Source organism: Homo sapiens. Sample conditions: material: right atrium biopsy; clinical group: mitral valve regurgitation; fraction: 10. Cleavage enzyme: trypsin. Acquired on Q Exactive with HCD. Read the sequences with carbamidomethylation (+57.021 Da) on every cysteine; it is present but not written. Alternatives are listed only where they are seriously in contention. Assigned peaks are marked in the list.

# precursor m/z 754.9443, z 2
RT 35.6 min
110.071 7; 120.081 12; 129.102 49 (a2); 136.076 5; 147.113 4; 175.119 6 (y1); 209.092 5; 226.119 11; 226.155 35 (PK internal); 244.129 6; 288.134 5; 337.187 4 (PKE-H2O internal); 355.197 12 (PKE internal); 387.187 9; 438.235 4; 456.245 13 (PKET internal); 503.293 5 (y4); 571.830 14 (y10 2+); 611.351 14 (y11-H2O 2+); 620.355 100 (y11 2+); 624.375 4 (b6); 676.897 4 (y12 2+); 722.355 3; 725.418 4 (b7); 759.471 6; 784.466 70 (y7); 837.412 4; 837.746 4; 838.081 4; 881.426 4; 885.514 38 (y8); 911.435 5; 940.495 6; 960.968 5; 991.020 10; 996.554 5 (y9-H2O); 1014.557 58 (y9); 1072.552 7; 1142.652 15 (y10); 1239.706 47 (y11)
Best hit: VGIPKETPALTINR
Certainty: confident
Modified residues: none | Molecular formula: C67H117N19O20 | Theoretical neutral mass: 1507.8722 Da | Intensity explained: 80% | Backbone bonds with an ion: 8 of 13 | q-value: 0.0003 | Measured neutral mass: 1507.874 Da